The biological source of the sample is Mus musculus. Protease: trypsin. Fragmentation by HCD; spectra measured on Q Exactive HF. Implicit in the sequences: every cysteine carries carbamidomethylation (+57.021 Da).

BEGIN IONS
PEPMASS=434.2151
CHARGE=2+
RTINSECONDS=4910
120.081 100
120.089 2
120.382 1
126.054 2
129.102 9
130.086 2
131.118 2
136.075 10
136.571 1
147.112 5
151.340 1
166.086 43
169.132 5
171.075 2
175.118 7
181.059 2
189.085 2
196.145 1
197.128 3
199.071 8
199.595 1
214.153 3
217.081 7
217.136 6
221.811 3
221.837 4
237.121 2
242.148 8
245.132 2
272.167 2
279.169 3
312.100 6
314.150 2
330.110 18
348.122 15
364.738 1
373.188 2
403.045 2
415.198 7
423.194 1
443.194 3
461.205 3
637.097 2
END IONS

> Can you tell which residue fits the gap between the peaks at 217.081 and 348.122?
Delta = 131.041; match: methionine (M) (residue mass 131.040).

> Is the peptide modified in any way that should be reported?
No, none.

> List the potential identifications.
ESMIQLF
Est. probability: 0.95

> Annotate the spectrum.
166.086 is y(1), 279.169 is y(2), 217.081 is b(2), 348.122 is b(3), 461.205 is b(4), 199.071 is b(2)-H2O, 330.110 is b(3)-H2O, 443.194 is b(4)-H2O, 189.085 is a(2), 214.153 is internal IQ-CO, 217.136 is internal MI-CO, 242.148 is internal IQ, 245.132 is internal MI, 373.188 is internal MIQ, 120.081 is imm F

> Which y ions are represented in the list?
y1 and y2.

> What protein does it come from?
Adenylosuccinate synthetase isozyme 2 (Adss2, P46664), residues 450 to 456 (not unique: other genes encoding it, 1).

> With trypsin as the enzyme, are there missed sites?
Zero.